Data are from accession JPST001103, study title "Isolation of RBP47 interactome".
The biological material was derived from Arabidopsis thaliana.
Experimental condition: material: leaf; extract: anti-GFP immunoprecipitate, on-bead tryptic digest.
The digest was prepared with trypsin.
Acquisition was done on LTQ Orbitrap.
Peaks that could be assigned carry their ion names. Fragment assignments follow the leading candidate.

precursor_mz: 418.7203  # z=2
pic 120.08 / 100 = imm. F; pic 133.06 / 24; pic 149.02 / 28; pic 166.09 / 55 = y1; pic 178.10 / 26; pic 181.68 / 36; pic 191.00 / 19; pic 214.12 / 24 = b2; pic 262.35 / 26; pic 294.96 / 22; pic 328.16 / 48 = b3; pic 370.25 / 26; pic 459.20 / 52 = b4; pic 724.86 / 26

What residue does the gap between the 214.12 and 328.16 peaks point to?
gap=114.04; residue=asparagine (N); residue mass=114.04

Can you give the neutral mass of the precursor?
The value is 835.426 Da, the product of (m/z − 1.00728) and 2.

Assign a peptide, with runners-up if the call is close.
VNNMVLF
Conf.: 95%
Not ruled out: n/a